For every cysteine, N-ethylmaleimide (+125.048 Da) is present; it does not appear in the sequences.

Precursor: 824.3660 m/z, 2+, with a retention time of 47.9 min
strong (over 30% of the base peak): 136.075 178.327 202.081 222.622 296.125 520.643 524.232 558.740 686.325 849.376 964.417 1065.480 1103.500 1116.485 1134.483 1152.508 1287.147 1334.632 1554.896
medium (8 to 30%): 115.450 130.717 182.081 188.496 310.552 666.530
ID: AFSHTAAYDTSISNY
How sure: 0.99
Formula: C73H102N18O26
Calculated monoisotopic mass: 1646.7213 Da
Precursor mass error: -2.3 ppm
Share of listed intensity explained: 49%
Bond coverage: 7 of 14
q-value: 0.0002
Observed mass: 1646.717 Da
Cleavage: one end was not made by the enzyme
Residues whose order the peaks leave open: A1-A7, I12-S13
Interpreted peaks: 686.325 [b7], 849.376 [b8], 1134.483 [b11-H2O], 1152.508 [b11], 136.075 [imm Y], 202.081 [SN internal], 1065.480 [b10], 964.417 [b9], 296.125 [y2], 524.232 [b10-H2O++], 182.081 [y1]

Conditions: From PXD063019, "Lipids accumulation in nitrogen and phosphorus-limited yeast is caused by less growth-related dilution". Species listed for the study: Yarrowia lipolytica and Rhodotorula toruloides. Proteolysis: trypsin. Peptide fragmentation: HCD.